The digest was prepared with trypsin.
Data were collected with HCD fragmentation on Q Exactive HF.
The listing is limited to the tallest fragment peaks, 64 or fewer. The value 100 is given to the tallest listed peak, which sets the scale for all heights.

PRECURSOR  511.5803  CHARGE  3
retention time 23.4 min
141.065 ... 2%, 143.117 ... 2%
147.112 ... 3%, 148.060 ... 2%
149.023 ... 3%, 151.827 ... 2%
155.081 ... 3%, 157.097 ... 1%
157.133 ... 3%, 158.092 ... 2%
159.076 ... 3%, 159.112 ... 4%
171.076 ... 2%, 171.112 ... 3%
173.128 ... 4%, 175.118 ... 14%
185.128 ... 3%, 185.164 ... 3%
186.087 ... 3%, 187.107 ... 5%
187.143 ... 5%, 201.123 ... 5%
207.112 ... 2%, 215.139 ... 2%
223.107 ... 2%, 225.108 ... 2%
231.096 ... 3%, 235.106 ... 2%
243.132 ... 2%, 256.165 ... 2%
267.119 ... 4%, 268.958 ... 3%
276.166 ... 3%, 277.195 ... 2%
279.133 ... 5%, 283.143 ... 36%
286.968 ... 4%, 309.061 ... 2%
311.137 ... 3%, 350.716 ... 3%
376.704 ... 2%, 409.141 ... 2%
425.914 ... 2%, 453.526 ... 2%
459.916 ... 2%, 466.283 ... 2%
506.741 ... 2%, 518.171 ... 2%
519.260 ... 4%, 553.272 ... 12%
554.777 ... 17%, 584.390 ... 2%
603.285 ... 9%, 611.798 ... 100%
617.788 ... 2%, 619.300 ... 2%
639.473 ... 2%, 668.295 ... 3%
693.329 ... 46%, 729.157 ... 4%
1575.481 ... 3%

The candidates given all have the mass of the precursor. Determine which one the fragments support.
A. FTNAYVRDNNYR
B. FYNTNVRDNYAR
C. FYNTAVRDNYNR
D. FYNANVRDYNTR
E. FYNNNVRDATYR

Choice D (FYNANVRDYNTR). Match counts for b and y ions: 2 for A, 5 for B, 5 for C, 9 for D and 5 for E.

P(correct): 0.99
Peak labels: 175.118 [y1], 276.166 [y2], 553.272 [y4], 668.295 [y5], 519.260 [y8++], 554.777 [y9++], 611.798 [y10++], 693.329 [y11++], 311.137 [b2], 158.092 [y1-NH3], 603.285 [y10-NH3++], 283.143 [a2], 186.087 [internal-NA]